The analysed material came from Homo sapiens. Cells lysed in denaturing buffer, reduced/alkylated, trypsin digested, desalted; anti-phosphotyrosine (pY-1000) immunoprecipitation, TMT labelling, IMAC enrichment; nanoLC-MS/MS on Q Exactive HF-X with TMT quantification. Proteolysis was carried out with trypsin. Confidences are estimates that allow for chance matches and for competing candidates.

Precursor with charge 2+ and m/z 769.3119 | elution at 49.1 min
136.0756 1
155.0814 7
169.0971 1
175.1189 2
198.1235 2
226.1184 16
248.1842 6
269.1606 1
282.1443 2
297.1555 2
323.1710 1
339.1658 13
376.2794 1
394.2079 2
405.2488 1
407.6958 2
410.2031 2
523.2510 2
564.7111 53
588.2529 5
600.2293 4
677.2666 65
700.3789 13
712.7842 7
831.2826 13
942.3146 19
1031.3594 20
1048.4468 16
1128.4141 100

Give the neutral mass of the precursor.
1536.609 Da, from (m/z − 1.00728) × 2.

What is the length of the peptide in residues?
13 residues long.

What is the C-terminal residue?
Arginine, R.

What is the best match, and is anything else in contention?
1) [Acetyl]-AAPGAPAEY[Phospho]GY[Phospho]IR, 0.99

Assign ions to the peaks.
y(1) at 175.1189, y(4) at 588.2529, y(5) at 831.2826, y(7) at 1031.3594, y(8) at 1128.4141, y(8) 2+ at 564.7111, y(9) 2+ at 600.2293, y(11) 2+ at 677.2666, y(12) 2+ at 712.7842, b(3) at 282.1443, b(4) at 339.1658, b(5) at 410.2031, y(6)-H2O at 942.3146, internal PG at 155.0814, internal AP at 169.0971, internal APG at 226.1184, internal APGA at 297.1555, internal PGAP at 323.1710, internal PGAPA at 394.2079, internal PGAPAE at 523.2510, immonium Y at 136.0756

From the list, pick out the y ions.
y1, y4, y5, y7, y8, y9, y11 and y12.

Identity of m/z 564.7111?
m/z 564.7111 represents y(8) 2+, namely the last 8 residues (PAEYGYIR), charge 2+.

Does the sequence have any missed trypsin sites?
No, none.

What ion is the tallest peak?
The ion at m/z 1128.4141 is y(8), corresponding to the last 8 residues (PAEYGYIR), charge 1+.